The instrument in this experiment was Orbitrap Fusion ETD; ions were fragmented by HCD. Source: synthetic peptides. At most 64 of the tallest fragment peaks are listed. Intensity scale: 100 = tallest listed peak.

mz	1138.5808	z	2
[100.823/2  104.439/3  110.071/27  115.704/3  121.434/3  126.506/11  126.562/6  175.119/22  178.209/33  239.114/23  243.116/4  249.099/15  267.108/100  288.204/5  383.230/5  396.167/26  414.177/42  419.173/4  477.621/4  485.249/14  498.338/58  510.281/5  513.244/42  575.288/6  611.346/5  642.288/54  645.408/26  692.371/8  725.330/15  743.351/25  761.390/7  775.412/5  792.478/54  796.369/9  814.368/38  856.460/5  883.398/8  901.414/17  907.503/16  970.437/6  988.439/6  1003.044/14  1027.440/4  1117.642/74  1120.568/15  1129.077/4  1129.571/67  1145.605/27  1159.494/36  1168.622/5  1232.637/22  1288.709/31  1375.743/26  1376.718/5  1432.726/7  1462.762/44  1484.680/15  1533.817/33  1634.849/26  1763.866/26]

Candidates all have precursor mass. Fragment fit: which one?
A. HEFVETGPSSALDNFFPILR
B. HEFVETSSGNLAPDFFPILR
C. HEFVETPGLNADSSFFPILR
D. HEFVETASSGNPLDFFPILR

D, sequence HEFVETASSGNPLDFFPILR. Ion types: b and y; matched: 14 for A, 15 for B, 14 for C and 22 for D.

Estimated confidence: very likely, 90%
Peaks accounted for:
110.071: H immonium
175.119: y1
239.114: a2
249.099: b2-H2O
267.108: b2
288.204: y2
396.167: b3-H2O
414.177: b3
485.249: a4
498.338: y4
513.244: b4
642.288: b5
645.408: y5
725.330: b6-H2O
792.478: y6
796.369: b7-H2O
814.368: b7
883.398: b8-H2O
901.414: b8
907.503: y7
970.437: b9-H2O
988.439: b9
1027.440: b10-H2O
1117.642: y9
1129.571: prec-H2O^2
1159.494: b11
1288.709: y11
1375.743: y12
1462.762: y13
1484.680: b14
1533.817: y14
1634.849: y15
1763.866: y16